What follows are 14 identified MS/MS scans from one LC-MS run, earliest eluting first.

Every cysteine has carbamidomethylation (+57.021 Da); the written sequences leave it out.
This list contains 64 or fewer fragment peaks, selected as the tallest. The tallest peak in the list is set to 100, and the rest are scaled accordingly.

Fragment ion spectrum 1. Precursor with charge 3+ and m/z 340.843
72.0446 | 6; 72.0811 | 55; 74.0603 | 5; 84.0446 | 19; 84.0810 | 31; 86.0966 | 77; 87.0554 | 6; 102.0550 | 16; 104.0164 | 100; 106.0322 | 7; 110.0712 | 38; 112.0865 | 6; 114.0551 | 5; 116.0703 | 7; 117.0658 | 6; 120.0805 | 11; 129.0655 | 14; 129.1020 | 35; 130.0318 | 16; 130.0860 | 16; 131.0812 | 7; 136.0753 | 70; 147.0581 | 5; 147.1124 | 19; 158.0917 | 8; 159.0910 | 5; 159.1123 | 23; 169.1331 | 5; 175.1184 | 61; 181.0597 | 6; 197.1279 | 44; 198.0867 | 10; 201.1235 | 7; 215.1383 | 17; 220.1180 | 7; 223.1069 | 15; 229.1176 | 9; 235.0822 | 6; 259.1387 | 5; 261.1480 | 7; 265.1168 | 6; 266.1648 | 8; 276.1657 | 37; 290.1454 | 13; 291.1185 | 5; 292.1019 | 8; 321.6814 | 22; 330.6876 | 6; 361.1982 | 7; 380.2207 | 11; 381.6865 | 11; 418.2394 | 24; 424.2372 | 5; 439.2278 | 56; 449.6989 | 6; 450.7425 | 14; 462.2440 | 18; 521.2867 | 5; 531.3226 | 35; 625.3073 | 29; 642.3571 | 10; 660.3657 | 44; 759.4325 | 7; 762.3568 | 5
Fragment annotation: 147.1124 [y1] | 74.0603 [y1^2+] | 531.3226 [y4] | 266.1648 [y4^2+] | 660.3657 [y5] | 330.6876 [y5^2+] | 759.4325 [y6] | 380.2207 [y6^2+] | 129.1020 [y1-18] | 130.0860 [y1-17] | 642.3571 [y5-18] | 321.6814 [y5-18^2+] | 198.0867 [b2-64] | 72.0811 [imm V] | 84.0446 [imm E-18] | 84.0810 [imm K-17] | 86.0966 [imm L/I] | 87.0554 [imm N] | 102.0550 [imm E] | 112.0865 [imm R-17]
Proposed peptide: M(+15.99)NVEDRLK (probable)
Explained intensity: 36% | Backbone bonds with an ion: 4 of 7

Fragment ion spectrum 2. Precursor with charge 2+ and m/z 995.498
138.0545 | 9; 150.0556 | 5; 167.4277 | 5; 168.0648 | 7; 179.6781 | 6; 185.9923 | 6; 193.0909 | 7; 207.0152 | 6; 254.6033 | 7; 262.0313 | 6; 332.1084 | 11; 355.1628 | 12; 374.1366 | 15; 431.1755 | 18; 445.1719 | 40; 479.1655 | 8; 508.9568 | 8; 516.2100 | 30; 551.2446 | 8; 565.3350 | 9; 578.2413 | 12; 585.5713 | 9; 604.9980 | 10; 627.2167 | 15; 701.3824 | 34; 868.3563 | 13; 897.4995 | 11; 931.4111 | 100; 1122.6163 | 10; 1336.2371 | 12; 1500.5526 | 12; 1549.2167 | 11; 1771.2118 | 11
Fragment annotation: 701.3824 [y6] | 897.4995 [y8] | 1122.6163 [y10] | 627.2167 [b5] | 868.3563 [b7]
Proposed peptide: EAEHCIQPQPVPQEVTK (probable)
Explained intensity: 17% | Backbone bonds with an ion: 4 of 16

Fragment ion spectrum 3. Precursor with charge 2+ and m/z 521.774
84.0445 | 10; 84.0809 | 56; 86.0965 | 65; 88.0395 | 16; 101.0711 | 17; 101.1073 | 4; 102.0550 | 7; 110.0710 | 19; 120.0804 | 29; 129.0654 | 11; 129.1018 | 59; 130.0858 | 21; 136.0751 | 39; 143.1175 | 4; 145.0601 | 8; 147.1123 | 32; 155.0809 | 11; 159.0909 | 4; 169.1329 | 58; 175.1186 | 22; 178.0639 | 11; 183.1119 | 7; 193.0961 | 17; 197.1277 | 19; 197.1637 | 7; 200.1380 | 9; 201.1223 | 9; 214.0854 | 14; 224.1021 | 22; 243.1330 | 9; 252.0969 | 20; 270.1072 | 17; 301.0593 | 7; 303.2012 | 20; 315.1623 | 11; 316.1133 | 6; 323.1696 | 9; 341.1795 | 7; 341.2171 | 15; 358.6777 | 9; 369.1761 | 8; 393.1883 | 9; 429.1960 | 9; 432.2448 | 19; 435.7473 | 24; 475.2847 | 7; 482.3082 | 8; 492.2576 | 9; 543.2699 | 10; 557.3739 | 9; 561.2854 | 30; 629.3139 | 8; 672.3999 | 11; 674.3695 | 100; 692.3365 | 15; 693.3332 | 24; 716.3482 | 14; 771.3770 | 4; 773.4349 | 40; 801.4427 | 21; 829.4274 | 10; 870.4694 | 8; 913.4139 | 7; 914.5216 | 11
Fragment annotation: 147.1123 [y1] | 303.2012 [y3] | 432.2448 [y4] | 561.2854 [y5] | 674.3695 [y6] | 773.4349 [y7] | 435.7473 [y8^2+] | 270.1072 [b3] | 369.1761 [b4] | 129.1018 [y1-18] | 130.0858 [y1-17] | 543.2699 [y5-18] | 252.0969 [b3-18] | 88.0395 [a1] | 145.0601 [a2] | 341.1795 [a4] | 316.1133 [int. EEG] | 429.1960 [int. LEEG] | 84.0445 [imm E-18] | 84.0809 [imm K-17] | 86.0965 [imm L/I] | 101.1073 [imm K] | 102.0550 [imm E]
Proposed peptide: DGPVLEEGVK (confident)
Explained intensity: 51% | Backbone bonds with an ion: 7 of 9

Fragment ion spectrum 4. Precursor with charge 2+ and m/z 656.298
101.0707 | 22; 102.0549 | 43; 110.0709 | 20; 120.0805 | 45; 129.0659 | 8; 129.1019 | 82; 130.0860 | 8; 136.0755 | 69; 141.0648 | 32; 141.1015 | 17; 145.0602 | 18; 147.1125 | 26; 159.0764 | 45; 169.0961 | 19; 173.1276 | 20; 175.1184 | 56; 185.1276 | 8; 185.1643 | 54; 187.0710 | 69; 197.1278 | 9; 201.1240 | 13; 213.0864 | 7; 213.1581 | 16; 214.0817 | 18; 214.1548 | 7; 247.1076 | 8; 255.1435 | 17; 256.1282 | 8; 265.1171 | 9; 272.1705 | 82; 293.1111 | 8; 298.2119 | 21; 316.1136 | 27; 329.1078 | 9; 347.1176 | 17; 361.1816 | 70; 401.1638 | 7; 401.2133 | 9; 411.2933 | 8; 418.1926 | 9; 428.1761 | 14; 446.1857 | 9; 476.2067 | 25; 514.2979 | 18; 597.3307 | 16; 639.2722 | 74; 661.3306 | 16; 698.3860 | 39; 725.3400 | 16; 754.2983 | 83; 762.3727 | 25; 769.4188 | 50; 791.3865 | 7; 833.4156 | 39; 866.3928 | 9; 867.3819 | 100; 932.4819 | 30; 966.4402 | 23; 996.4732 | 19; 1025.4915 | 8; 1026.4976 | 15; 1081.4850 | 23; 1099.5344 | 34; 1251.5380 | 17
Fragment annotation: 175.1184 [y1] | 272.1705 [y2] | 401.2133 [y3] | 514.2979 [y4] | 661.3306 [y5] | 762.3727 [y6] | 833.4156 [y7] | 996.4732 [y8] | 187.0710 [b2] | 316.1136 [b3] | 255.1435 [y2-17] | 597.3307 [y5-64] | 698.3860 [y6-64] | 769.4188 [y7-64] | 932.4819 [y8-64] | 159.0764 [a2] | 102.0549 [imm E] | 136.0755 [imm Y]
Proposed peptide: GEEYATM(+15.99)LEPR (confident)
Explained intensity: 38% | Backbone bonds with an ion: 9 of 10

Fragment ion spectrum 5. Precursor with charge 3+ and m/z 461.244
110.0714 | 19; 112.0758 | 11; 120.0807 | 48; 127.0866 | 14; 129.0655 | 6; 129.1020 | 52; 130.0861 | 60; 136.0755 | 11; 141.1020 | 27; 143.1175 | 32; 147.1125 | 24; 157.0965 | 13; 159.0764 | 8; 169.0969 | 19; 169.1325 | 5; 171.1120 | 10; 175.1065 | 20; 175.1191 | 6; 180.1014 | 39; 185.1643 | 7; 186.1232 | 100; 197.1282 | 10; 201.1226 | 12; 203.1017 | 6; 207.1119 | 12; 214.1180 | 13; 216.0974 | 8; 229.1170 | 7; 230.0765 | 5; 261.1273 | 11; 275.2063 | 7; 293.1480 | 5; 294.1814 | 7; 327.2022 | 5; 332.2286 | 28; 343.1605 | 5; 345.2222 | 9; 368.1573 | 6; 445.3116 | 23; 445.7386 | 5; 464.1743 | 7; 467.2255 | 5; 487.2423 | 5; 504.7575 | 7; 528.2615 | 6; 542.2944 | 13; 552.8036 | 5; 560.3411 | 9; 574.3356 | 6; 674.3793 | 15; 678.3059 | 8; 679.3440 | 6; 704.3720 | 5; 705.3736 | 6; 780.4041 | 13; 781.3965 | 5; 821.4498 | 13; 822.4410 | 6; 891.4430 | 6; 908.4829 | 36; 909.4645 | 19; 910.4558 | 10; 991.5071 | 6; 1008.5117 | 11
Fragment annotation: 147.1125 [y1] | 275.2063 [y2] | 332.2286 [y3] | 445.3116 [y4] | 560.3411 [y5] | 674.3793 [y6] | 821.4498 [y7] | 908.4829 [y8] | 528.2615 [y9^2+] | 214.1180 [b2] | 327.2022 [b3] | 129.1020 [y1-18] | 130.0861 [y1-17] | 445.7386 [y8-18^2+] | 186.1232 [a2] | 143.1175 [int. IG-28] | 171.1120 [int. IG] | 201.1226 [int. DI-28] | 229.1170 [int. DI] | 230.0765 [int. ND] | 261.1273 [int. LM(+15.99)] | 343.1605 [int. NDI] | 464.1743 [int. SFND] | 120.0807 [imm F]
Proposed peptide: NVLM(+15.99)SFNDIGKK (confident)
Explained intensity: 57% | Backbone bonds with an ion: 10 of 11

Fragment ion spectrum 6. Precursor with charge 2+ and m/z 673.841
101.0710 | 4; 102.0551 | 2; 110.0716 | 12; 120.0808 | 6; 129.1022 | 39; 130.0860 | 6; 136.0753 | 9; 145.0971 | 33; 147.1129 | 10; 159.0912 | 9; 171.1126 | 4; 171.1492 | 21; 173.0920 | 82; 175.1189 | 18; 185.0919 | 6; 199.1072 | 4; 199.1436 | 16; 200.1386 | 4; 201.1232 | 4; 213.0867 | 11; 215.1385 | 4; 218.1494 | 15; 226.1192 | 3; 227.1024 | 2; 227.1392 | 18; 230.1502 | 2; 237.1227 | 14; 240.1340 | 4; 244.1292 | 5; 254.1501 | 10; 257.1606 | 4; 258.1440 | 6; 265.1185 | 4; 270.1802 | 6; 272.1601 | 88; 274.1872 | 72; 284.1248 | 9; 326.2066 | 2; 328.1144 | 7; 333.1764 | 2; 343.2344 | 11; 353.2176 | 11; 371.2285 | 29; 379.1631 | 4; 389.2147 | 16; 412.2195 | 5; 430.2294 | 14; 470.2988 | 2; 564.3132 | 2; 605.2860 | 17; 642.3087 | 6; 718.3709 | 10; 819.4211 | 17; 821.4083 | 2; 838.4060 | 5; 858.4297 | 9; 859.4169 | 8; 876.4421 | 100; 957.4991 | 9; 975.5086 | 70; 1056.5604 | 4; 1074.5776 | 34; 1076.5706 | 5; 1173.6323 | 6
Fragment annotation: 147.1129 [y1] | 564.3132 [y5] | 265.1185 [b2] | 379.1631 [b3] | 129.1022 [y1-18] | 130.0860 [y1-17] | 257.1606 [y2-18] | 258.1440 [y2-17] | 838.4060 [y7-17] | 237.1227 [a2] | 101.0710 [imm Q] | 120.0808 [imm F] | 136.0753 [imm Y]
Proposed peptide: TYNLQYAAFQK (probable)
Explained intensity: 12% | Backbone bonds with an ion: 4 of 10

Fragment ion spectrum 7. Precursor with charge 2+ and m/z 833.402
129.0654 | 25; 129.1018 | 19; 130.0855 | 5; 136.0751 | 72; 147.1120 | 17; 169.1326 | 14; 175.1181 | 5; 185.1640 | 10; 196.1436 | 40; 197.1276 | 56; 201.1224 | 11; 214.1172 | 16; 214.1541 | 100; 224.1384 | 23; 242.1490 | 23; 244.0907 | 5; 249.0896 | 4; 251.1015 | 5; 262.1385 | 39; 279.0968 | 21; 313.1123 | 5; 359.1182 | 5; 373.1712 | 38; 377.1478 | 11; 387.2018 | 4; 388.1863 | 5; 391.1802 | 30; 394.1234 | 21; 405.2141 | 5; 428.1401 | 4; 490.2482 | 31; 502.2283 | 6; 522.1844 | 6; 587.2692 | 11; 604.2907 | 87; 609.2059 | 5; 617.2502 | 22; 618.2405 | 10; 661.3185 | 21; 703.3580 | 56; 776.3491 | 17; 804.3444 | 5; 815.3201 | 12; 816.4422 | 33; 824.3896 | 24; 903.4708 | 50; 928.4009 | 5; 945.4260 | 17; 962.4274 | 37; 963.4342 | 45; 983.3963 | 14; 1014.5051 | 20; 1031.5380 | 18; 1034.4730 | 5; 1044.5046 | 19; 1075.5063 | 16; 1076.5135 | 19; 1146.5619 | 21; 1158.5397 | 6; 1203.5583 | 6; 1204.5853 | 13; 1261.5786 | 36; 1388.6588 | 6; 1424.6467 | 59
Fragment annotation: 147.1120 [y1] | 262.1385 [y2] | 391.1802 [y3] | 490.2482 [y4] | 604.2907 [y5] | 703.3580 [y6] | 816.4422 [y7] | 903.4708 [y8] | 1031.5380 [y9] | 1146.5619 [y10] | 1261.5786 [y11] | 1424.6467 [y12] | 242.1490 [b2] | 405.2141 [b3] | 963.4342 [b8] | 129.1018 [y1-18] | 130.0855 [y1-17] | 373.1712 [y3-18] | 587.2692 [y5-17] | 1014.5051 [y9-17] | 224.1384 [b2-18] | 387.2018 [b3-18] | 388.1863 [b3-17] | 502.2283 [b4-18] | 617.2502 [b5-18] | 618.2405 [b5-17] | 945.4260 [b8-18] | 1158.5397 [b10-18] | 214.1541 [a2] | 824.3896 [precursor-18^2+] | 201.1224 [int. SL] | 214.1172 [int. VN] | 244.0907 [int. DQ] | 251.1015 [int. YD-28] | 279.0968 [int. YD] | 359.1182 [int. DDQ] | 394.1234 [int. YDD] | 522.1844 [int. YDDQ] | 136.0751 [imm Y]
Proposed peptide: QIYDDQSLVNVEDK (confident)
Explained intensity: 73% | Backbone bonds with an ion: 12 of 13

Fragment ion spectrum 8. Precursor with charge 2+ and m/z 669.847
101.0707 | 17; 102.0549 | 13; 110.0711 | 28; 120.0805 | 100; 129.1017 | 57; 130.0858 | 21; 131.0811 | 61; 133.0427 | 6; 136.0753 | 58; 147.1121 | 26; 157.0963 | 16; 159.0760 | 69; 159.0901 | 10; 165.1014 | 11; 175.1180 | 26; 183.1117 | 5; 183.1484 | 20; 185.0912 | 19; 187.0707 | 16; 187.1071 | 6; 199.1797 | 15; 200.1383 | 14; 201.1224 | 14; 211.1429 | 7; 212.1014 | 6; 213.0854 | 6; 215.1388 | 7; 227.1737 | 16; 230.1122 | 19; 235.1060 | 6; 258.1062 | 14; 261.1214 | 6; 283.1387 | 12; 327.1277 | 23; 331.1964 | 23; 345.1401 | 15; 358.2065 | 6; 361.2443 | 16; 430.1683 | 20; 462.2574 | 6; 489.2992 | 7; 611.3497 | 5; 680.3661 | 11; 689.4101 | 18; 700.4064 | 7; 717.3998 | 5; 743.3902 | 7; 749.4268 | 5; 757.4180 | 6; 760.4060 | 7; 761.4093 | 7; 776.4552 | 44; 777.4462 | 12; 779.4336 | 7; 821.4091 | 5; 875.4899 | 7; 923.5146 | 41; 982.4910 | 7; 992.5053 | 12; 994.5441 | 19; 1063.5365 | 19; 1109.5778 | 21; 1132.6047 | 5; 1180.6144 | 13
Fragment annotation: 147.1121 [y1] | 361.2443 [y3] | 489.2992 [y4] | 689.4101 [y6] | 776.4552 [y7] | 923.5146 [y8] | 462.2574 [y8^2+] | 994.5441 [y9] | 1109.5778 [y10] | 1180.6144 [y11] | 159.0760 [b2] | 230.1122 [b3] | 345.1401 [b4] | 129.1017 [y1-18] | 130.0858 [y1-17] | 212.1014 [b3-18] | 327.1277 [b4-18] | 131.0811 [a2] | 183.1117 [int. SL-18] | 187.0707 [int. AD] | 201.1224 [int. SL] | 215.1388 [int. TI] | 235.1060 [int. FS] | 258.1062 [int. AAD] | 101.0707 [imm Q] | 120.0805 [imm F]
Proposed peptide: SAADAFSSLQTIK (confident)
Explained intensity: 58% | Backbone bonds with an ion: 9 of 12

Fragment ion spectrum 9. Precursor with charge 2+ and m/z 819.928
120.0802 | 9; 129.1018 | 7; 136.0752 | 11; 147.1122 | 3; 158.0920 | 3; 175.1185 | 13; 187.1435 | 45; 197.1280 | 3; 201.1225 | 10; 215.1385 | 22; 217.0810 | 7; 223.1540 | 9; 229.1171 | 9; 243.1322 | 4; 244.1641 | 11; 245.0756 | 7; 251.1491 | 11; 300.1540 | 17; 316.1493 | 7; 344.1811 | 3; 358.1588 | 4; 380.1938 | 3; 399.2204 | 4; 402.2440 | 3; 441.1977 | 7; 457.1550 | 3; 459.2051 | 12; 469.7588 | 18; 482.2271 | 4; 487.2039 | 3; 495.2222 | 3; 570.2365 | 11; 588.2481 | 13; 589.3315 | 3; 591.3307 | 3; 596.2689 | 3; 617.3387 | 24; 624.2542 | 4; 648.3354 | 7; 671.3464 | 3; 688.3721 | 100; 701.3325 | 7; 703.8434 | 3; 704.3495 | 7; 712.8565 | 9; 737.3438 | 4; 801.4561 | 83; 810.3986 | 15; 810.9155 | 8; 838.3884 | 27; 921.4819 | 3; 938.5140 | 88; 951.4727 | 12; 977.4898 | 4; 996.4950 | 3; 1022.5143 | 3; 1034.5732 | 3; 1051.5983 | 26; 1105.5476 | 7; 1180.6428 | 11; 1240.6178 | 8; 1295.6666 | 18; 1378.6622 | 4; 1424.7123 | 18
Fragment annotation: 175.1185 [y1] | 402.2440 [y3] | 617.3387 [y5] | 688.3721 [y6] | 801.4561 [y7] | 938.5140 [y8] | 469.7588 [y8^2+] | 1051.5983 [y9] | 1180.6428 [y10] | 1295.6666 [y11] | 648.3354 [y11^2+] | 1424.7123 [y12] | 712.8565 [y12^2+] | 215.1385 [b2] | 344.1811 [b3] | 459.2051 [b4] | 588.2481 [b5] | 701.3325 [b6] | 838.3884 [b7] | 951.4727 [b8] | 1022.5143 [b9] | 158.0920 [y1-17] | 671.3464 [y6-17] | 921.4819 [y8-17] | 1034.5732 [y9-17] | 703.8434 [y12-18^2+] | 704.3495 [y12-17^2+] | 197.1280 [b2-18] | 441.1977 [b4-18] | 570.2365 [b5-18] | 1105.5476 [b10-18] | 187.1435 [a2] | 810.3986 [a7] | 810.9155 [precursor-18^2+] | 217.0810 [int. ED-28] | 223.1540 [int. LH-28] | 243.1322 [int. LE] | 245.0756 [int. ED] | 251.1491 [int. LH] | 358.1588 [int. LED] | 380.1938 [int. ELH] | 487.2039 [int. LEDE] | 495.2222 [int. DELH]
Proposed peptide: TLEDELHIATNNLR (confident)
Explained intensity: 84% | Backbone bonds with an ion: 10 of 13

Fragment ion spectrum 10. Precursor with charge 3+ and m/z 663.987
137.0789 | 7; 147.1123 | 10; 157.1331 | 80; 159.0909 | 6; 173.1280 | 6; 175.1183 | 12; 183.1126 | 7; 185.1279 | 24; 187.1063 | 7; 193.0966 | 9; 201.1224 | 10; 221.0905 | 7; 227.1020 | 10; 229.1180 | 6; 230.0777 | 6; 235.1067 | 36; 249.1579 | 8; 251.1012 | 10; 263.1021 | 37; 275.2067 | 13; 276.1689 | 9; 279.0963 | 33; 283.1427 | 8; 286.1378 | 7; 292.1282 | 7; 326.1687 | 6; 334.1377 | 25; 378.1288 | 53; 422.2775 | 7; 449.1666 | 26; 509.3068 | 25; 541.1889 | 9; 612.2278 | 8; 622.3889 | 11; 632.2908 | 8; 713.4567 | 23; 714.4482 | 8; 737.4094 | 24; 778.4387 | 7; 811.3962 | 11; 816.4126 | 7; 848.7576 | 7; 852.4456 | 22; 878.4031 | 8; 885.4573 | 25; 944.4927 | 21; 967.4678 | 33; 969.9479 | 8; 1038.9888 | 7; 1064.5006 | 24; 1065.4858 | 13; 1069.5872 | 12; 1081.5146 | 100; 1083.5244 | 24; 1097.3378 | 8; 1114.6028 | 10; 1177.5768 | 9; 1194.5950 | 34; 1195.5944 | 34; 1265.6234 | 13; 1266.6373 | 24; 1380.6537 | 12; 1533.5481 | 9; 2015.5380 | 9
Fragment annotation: 147.1123 [y1] | 275.2067 [y2] | 422.2775 [y3] | 509.3068 [y4] | 622.3889 [y5] | 737.4094 [y6] | 852.4456 [y7] | 967.4678 [y8] | 1081.5146 [y9] | 1194.5950 [y10] | 1265.6234 [y11] | 1380.6537 [y12] | 185.1279 [b2] | 1177.5768 [y10-17] | 157.1331 [a2] | 173.1280 [int. LS-28] | 183.1126 [int. LS-18] | 201.1224 [int. LS] | 229.1180 [int. DL] | 230.0777 [int. ND] | 235.1067 [int. SF] | 251.1012 [int. YD-28] | 263.1021 [int. DF] | 276.1689 [int. FK] | 279.0963 [int. YD] | 334.1377 [int. FDA] | 378.1288 [int. DFD] | 449.1666 [int. DFDA] | 541.1889 [int. YDFD] | 1195.5944 [y10 iso1]
Proposed peptide: ALYDFDAINDDDLSFKK (confident)
Explained intensity: 66% | Backbone bonds with an ion: 13 of 16

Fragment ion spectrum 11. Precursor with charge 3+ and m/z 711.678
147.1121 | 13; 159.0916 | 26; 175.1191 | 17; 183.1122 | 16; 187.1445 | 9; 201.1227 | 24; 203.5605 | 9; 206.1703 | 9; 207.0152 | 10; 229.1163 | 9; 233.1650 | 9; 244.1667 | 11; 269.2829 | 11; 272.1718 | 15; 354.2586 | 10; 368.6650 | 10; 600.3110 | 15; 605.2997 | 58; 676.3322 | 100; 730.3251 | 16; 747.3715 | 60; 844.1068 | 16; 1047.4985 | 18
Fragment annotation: 175.1191 [y1] | 605.2997 [y6] | 676.3322 [y7] | 747.3715 [y8] | 1047.4985 [y10] | 730.3251 [b7] | 183.1122 [int. SL-18] | 201.1227 [int. SL] | 229.1163 [int. DL] | 159.0916 [imm W]
Proposed peptide: VSDDLEAGVSLNWAAGSNATR (probable)
Explained intensity: 70% | Backbone bonds with an ion: 6 of 20

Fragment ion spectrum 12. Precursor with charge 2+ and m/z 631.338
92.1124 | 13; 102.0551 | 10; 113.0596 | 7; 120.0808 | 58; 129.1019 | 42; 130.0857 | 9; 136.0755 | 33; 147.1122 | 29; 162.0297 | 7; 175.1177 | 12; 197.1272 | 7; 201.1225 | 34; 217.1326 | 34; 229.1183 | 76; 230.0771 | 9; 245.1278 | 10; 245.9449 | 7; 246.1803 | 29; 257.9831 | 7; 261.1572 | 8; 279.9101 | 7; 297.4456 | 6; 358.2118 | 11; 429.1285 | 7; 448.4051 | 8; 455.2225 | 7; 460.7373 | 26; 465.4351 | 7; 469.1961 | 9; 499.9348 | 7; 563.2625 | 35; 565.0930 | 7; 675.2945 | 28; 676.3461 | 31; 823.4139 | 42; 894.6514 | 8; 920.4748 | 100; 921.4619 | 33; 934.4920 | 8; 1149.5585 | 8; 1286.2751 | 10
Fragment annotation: 147.1122 [y1] | 246.1803 [y2] | 563.2625 [y5] | 676.3461 [y6] | 823.4139 [y7] | 920.4748 [y8] | 460.7373 [y8^2+] | 229.1183 [b2] | 129.1019 [y1-18] | 130.0857 [y1-17] | 201.1225 [a2] | 217.1326 [int. PF-28] | 245.1278 [int. PF] | 261.1572 [int. FL] | 358.2118 [int. LPF] | 675.2945 [int. PFLSDD] | 120.0808 [imm F]
Proposed peptide: IDLPFLSDDVK (confident)
Explained intensity: 71% | Backbone bonds with an ion: 7 of 10

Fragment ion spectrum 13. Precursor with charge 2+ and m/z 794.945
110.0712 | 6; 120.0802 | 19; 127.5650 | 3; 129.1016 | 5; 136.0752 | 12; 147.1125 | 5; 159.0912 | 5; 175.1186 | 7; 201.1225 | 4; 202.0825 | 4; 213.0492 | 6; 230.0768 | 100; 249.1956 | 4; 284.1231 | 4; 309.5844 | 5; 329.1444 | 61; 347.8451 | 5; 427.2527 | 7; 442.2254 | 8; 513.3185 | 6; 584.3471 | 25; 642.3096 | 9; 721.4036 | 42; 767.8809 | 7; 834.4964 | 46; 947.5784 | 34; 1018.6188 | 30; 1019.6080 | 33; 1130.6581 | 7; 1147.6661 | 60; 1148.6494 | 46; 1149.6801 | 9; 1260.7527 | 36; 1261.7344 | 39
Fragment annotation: 175.1186 [y1] | 513.3185 [y5] | 584.3471 [y6] | 721.4036 [y7] | 834.4964 [y8] | 947.5784 [y9] | 1018.6188 [y10] | 1147.6661 [y11] | 1260.7527 [y12] | 230.0768 [b2] | 329.1444 [b3] | 442.2254 [b4] | 642.3096 [b6] | 213.0492 [b2-17] | 202.0825 [a2] | 427.2527 [int. IEAI] | 110.0712 [imm H]
Proposed peptide: DNVIEAIIHAAGPIR (confident)
Explained intensity: 70% | Backbone bonds with an ion: 10 of 14

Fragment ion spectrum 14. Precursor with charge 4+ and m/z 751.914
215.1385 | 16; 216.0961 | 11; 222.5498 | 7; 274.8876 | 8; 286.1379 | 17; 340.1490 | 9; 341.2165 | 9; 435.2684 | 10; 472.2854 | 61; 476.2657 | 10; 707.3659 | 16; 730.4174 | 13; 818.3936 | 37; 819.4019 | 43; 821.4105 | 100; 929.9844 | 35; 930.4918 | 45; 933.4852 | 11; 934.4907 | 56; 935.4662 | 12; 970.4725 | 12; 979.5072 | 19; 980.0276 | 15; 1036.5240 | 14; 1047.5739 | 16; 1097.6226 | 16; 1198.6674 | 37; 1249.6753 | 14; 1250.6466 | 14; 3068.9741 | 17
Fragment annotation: 435.2684 [y3] | 1097.6226 [y9] | 1198.6674 [y10] | 929.9844 [y16^2+] | 707.3659 [b8] | 821.4105 [b9] | 934.4907 [b10] | 1047.5739 [b11] | 215.1385 [int. LT] | 216.0961 [int. TN] | 286.1379 [int. VGE] | 341.2165 [int. NIL] | 930.4918 [y16^2+ iso1]
Proposed peptide: IPPGAEAANILVGEVDFLTNHQIVAFIR (probable)
Explained intensity: 55% | Backbone bonds with an ion: 8 of 27

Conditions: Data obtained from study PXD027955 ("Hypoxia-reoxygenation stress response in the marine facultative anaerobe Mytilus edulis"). The sample was obtained from Mytilus edulis. The sample: material: digestive gland mitochondria; extract: phosphoprotein enrichment; treatment: normoxic control. Digestion was done with trypsin. Which instrument? Q Exactive.